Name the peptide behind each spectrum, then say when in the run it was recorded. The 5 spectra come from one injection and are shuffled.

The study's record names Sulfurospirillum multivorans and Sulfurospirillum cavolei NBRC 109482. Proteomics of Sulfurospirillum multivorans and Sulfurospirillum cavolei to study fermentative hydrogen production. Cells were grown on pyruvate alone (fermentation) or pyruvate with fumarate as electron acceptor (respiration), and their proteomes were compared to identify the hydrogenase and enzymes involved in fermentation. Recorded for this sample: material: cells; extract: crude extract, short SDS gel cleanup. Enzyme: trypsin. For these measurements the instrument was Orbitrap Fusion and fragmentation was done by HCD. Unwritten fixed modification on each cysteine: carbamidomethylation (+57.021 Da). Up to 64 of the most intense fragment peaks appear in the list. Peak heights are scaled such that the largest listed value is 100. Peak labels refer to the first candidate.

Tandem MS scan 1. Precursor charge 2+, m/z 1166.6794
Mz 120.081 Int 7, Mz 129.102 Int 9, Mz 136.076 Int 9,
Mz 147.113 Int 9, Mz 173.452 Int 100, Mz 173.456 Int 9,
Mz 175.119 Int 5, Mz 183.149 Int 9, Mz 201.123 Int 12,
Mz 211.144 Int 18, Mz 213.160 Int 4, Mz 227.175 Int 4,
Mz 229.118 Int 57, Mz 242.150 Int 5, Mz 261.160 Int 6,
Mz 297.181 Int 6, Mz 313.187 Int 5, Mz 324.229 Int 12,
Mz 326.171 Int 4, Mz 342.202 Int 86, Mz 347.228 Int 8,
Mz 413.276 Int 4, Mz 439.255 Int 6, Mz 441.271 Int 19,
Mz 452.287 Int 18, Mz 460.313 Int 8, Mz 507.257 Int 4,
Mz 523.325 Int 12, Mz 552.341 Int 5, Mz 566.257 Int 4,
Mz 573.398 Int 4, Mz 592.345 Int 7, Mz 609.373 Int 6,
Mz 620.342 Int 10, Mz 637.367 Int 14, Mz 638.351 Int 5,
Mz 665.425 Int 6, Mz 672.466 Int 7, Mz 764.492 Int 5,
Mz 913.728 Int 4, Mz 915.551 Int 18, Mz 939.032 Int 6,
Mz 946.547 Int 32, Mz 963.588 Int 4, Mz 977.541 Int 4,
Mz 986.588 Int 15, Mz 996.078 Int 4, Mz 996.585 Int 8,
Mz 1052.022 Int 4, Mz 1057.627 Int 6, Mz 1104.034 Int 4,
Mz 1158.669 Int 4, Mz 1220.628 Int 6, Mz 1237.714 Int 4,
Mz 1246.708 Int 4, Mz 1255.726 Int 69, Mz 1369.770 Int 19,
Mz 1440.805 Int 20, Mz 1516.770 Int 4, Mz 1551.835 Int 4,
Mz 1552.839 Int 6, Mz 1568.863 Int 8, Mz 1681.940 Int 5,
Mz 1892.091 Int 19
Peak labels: 147.113 is y1 +K, 347.228 is y3 +SL, 460.313 is y4 +L, 573.398 is y5 +I, 672.466 is y6 +V, 915.551 is y9 +GAD, 986.588 is y10 +A, 1057.627 is y11 +A, 1158.669 is y12 +T, 1255.726 is y13 +P, 1369.770 is y14 +N, 1440.805 is y15 +A, 1568.863 is y16 +Q, 1681.940 is y17 +L, 1892.091 is y19 +PL, 946.547 is y19++, 996.078 is y20++ +V, 229.118 is b2 +DL, 342.202 is b3 +L, 441.271 is b4 +V, 764.492 is b7 +PLL, 963.588 is b9 +QA, 129.102 is y1-H2O, 1237.714 is y13-H2O, 1551.835 is y16-NH3, 201.123 is a2, 413.276 is a4, 183.149 is internal PL-CO, 211.144 is internal PL, 213.160 is internal LV, 227.175 is internal LL, 242.150 is internal LQ, 313.187 is internal LQA, 324.229 is internal PLL, 452.287 is internal PLLQ, 523.325 is internal PLLQA, 637.367 is internal PLLQAN, 996.585 is y20++ M+1, 1552.839 is y16-NH3 M+1
Ranking:
  DLLVPLLQANPTAAGADVILSLK (99%)
Recorded at 101.5 min

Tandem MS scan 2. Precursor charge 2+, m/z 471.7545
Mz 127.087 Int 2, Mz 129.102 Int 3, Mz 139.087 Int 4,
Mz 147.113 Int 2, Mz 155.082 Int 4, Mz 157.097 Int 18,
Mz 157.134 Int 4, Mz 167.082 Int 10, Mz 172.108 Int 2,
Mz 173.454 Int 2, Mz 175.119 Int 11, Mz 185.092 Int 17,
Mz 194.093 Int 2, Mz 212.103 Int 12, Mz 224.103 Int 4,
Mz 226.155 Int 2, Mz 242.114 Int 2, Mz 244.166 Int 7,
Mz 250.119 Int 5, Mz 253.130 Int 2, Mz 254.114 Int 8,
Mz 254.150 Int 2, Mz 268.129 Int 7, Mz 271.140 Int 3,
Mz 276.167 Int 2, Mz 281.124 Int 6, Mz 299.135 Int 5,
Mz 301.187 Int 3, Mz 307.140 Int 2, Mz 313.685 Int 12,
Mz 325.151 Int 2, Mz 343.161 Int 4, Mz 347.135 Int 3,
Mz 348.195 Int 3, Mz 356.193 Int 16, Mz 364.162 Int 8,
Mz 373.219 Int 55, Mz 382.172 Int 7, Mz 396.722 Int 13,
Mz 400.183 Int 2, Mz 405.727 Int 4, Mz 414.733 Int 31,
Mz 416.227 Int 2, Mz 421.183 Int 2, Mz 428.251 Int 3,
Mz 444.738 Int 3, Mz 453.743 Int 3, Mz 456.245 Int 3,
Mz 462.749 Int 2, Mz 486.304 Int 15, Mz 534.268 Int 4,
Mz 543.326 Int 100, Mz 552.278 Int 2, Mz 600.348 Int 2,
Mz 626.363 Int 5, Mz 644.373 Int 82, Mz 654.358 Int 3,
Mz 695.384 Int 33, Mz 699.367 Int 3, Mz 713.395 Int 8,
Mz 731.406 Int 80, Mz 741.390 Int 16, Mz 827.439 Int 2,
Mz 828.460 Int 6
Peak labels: 175.119 is y1 +R, 276.167 is y2 +T, 373.219 is y3 +P, 486.304 is y4 +L, 543.326 is y5 +G, 644.373 is y6 +T, 731.406 is y7 +S, 828.460 is y8 +P, 414.733 is y8++, 212.103 is b3 +GGP, 299.135 is b4 +S, 400.183 is b5 +T, 356.193 is y3-NH3, 626.363 is y6-H2O, 313.685 is y6-H2O++, 713.395 is y7-H2O, 405.727 is y8-H2O++, 194.093 is b3-H2O, 281.124 is b4-H2O, 382.172 is b5-H2O, 552.278 is b7-H2O, 271.140 is a4, 462.749 is prec-H2O++, 127.087 is internal GP-CO, 155.082 is internal GP, 157.097 is internal PS-CO, 167.082 is internal PS-H2O, 185.092 is internal PS, 224.103 is internal GPS-H2O, 242.114 is internal GPS, 343.161 is internal GPST, 456.245 is internal PSTGL
Ranking:
  GGPSTGLPTR (99%)
Recorded at 22.7 min

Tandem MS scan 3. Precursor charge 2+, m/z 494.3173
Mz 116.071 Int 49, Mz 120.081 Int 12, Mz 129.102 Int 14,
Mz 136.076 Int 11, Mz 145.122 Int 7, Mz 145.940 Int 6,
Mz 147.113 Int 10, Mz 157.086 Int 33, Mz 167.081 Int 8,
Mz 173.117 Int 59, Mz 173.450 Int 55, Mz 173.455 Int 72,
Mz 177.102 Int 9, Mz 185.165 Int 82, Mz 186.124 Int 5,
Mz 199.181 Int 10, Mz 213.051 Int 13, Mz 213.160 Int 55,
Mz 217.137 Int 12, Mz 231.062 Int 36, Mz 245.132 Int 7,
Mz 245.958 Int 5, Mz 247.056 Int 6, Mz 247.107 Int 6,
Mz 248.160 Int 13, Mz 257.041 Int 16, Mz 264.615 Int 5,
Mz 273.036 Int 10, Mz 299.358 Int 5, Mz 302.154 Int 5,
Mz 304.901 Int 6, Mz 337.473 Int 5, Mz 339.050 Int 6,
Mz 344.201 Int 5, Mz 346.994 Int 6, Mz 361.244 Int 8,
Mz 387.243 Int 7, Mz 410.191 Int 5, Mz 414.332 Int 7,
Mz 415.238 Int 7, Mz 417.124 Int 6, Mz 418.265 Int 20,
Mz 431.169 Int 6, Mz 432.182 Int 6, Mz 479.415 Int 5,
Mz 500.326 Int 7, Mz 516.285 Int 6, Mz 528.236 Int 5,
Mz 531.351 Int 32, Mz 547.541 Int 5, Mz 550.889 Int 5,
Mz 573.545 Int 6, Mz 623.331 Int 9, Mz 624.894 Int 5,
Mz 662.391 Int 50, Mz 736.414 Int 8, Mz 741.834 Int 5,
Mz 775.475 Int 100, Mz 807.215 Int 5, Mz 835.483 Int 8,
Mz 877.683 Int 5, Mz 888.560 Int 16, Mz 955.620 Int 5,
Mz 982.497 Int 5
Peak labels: 147.113 is y1 +K, 248.160 is y2 +T, 361.244 is y3 +L, 418.265 is y4 +G, 531.351 is y5 +L, 662.391 is y6 +M, 775.475 is y7 +L, 888.560 is y8 +L, 213.160 is b2 +VL, 129.102 is y1-H2O, 185.165 is a2, 302.154 is internal MLG, 415.238 is internal LMLG
Ranking:
  VLLMLGLTK (99%)
Recorded at 131.0 min

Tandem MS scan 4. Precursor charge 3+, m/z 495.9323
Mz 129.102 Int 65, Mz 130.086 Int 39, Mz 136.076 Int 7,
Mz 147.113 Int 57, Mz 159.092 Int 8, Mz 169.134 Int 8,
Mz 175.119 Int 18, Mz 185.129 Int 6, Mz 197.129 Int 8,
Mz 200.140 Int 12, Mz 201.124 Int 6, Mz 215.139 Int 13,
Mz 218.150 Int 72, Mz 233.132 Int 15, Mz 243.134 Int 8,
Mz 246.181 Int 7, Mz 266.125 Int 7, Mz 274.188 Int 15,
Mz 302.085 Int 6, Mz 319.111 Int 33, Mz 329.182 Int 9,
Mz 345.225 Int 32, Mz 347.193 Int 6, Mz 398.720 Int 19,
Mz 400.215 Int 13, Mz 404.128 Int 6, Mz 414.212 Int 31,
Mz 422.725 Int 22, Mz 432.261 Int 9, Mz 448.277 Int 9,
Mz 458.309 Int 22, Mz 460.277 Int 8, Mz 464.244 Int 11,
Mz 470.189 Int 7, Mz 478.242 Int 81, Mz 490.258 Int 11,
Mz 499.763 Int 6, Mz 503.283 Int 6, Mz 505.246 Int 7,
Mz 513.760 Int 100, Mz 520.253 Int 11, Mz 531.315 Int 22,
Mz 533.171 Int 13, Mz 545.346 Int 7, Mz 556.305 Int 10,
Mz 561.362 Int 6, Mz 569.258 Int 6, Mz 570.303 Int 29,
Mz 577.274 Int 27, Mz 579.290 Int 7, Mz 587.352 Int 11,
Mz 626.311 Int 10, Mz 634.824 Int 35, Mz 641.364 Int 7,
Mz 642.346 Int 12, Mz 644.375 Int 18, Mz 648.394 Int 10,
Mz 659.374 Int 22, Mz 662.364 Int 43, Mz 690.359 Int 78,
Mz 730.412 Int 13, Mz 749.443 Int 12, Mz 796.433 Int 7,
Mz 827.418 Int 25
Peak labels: 147.113 is y1 +K, 218.150 is y2 +A, 347.193 is y3 +E, 460.277 is y4 +L, 531.315 is y5 +A, 659.374 is y6 +Q, 796.433 is y7 +H, 398.720 is y7++, 520.253 is b4, 577.274 is b5 +G, 690.359 is b6 +L, 827.418 is b7 +H, 414.212 is b7++, 478.242 is b8++ +Q, 513.760 is b9++ +A, 570.303 is b10++ +L, 634.824 is b11++ +E, 129.102 is y1-H2O, 130.086 is y1-NH3, 200.140 is y2-H2O, 201.124 is y2-NH3, 329.182 is y3-H2O, 641.364 is y6-H2O, 642.346 is y6-NH3, 505.246 is b9-NH3++, 626.311 is b11-NH3++, 662.364 is a6, 490.258 is prec-NH3+++, 185.129 is internal AL, 215.139 is internal LE-CO, 243.134 is internal LE, 266.125 is internal HQ
Ranking:
  RFSEGLHQALEAK (99%)
Recorded at 38.5 min

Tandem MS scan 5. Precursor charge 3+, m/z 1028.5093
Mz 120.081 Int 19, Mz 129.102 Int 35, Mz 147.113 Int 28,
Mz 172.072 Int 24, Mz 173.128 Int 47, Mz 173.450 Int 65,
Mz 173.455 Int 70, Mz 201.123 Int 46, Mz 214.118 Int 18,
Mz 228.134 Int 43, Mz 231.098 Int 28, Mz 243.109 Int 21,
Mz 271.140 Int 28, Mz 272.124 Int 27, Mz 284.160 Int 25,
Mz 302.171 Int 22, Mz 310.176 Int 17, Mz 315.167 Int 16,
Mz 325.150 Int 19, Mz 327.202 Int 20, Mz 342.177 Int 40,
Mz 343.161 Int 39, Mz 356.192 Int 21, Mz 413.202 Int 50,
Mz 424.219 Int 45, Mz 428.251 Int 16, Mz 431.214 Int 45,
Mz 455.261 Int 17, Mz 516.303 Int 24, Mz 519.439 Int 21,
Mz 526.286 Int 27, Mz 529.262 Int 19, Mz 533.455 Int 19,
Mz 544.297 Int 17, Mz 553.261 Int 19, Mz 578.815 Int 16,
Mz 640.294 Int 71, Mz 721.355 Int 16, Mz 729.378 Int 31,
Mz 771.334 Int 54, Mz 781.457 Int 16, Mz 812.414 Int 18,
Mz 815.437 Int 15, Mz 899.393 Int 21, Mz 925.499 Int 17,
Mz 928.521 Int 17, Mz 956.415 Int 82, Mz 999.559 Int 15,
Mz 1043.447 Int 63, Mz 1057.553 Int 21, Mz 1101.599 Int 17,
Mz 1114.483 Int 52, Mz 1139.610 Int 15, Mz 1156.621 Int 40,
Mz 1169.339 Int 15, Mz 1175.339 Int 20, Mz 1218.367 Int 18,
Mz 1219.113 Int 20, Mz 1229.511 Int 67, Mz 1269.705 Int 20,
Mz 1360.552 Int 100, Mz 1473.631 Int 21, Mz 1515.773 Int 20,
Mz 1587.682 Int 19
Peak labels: 147.113 is y1 +K, 310.176 is y2 +Y, 424.219 is y3 +N, 553.261 is y4 +E, 640.294 is y5 +S, 771.334 is y6 +M, 899.393 is y7 +Q, 956.415 is y8 +G, 1043.447 is y9 +S, 1114.483 is y10 +A, 1229.511 is y11 +D, 1360.552 is y12 +M, 1473.631 is y13 +I, 1587.682 is y14 +N, 201.123 is b2 +SL, 302.171 is b3 +T, 431.214 is b4 +E, 544.297 is b5 +I, 729.378 is b7 +NA, 1057.553 is b10 +TIN, 1156.621 is b11 +V, 1269.705 is b12 +I, 129.102 is y1-H2O, 284.160 is b3-H2O, 413.202 is b4-H2O, 526.286 is b5-H2O, 812.414 is b8-H2O, 925.499 is b9-H2O, 173.128 is a2, 516.303 is a5, 214.118 is internal NV, 228.134 is internal IN, 231.098 is internal TE, 243.109 is internal QN, 327.202 is internal INV, 342.177 is internal VQN, 356.192 is internal QNI, 428.251 is internal TINV, 455.261 is internal IVQN
Ranking:
  SLTEINATINVIVQNIMDASGQMSENYK (99%)
Recorded at 113.6 min